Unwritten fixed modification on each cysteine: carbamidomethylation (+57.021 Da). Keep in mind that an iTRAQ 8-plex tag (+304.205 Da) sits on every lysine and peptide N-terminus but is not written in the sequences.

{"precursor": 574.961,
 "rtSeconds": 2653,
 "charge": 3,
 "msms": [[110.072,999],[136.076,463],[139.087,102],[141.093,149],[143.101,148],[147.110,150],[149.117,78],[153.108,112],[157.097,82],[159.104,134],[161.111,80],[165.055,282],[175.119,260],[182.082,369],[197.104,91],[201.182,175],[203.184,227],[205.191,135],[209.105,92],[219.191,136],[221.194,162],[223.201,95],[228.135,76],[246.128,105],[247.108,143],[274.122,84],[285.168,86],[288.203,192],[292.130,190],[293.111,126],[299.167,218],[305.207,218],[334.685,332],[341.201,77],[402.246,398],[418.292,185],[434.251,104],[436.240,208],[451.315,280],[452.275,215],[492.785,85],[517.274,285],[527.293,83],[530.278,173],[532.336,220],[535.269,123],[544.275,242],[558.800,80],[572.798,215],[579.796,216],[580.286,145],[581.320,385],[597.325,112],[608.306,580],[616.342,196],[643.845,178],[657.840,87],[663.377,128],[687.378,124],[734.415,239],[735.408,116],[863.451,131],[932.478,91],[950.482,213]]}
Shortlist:
1. FEPGQSHAGVVQY [99%]
Molecular formula: C71[13C]7H115N20[15N]O23; Theoretical neutral mass: 1721.8680 Da; Intensity explained: 38%; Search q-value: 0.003; Neutral mass: 1721.861 Da
Peak labels:
110.07,imm H
136.08,imm Y
182.08,y1
228.14,AGV internal
292.13,y2-H2O
293.11,y2-NH3
452.28,b1
535.27,b7-H2O++
544.28,b7++
579.80,b8++
581.32,b2
608.31,b9++
657.84,b10++
735.41,b4
863.45,b5
932.48,b6-H2O
950.48,b6

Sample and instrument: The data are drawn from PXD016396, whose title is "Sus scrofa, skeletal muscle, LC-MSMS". Derived from Sus scrofa domesticus. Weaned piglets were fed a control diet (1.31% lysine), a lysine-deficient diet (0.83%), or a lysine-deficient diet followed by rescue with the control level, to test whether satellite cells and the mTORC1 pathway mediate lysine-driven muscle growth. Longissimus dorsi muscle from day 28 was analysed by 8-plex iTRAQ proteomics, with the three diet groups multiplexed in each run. Protease: trypsin. The instrument was Orbitrap Fusion, and the fragmentation method was HCD.